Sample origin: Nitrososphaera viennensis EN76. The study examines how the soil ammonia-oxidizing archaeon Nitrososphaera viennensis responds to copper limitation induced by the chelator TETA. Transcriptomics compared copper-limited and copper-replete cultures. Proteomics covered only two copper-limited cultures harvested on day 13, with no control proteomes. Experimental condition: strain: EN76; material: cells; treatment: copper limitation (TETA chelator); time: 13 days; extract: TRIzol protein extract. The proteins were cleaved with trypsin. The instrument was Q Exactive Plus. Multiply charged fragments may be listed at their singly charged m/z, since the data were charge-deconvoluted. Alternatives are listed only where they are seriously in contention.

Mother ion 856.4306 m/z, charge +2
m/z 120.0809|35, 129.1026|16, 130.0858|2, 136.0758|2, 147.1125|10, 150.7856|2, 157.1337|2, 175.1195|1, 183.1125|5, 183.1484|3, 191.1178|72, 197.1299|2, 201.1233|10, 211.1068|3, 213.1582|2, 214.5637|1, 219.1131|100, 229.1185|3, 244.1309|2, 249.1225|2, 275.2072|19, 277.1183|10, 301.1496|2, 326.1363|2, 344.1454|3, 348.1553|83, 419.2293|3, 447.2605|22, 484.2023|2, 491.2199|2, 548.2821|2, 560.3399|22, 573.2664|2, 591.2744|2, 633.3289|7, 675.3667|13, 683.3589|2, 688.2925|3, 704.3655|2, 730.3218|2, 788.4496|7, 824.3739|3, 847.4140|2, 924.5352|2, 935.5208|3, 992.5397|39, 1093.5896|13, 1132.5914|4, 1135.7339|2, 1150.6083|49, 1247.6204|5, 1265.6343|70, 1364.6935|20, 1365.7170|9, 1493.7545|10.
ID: AFEVDGTGFIDIGDKK
Estimated probability: 0.99
Elemental formula: C77H118N18O26 | Calculated monoisotopic mass: 1710.8465 Da | Precursor mass error: +0.1 ppm | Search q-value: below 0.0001 | Protein's organism: Nitrososphaera viennensis | Neutral mass: 1710.847 Da | Order not shown by the fragments: A1-F2, G13-D14
Peak annotations:
120.0809 imm. F
129.1026 y1-H2O
130.0858 y1-NH3
147.1125 y1
191.1178 a2
201.1233 EV-CO internal
211.1068 EV-H2O internal
219.1131 b2
229.1185 EV internal
244.1309 DK internal
249.1225 FE-CO internal
275.2072 y2
277.1183 FE internal
301.1496 GDK internal
326.1363 EVD-H2O internal
344.1454 EVD internal
348.1553 b3
419.2293 TGFI internal
447.2605 y4
560.3399 y5
633.3289 y12^2
675.3667 y6
788.4496 y7
935.5208 y8
992.5397 y9
1093.5896 y10
1132.5914 y11-H2O
1150.6083 y11
1247.6204 y12-H2O
1265.6343 y12
1364.6935 y13
1493.7545 y14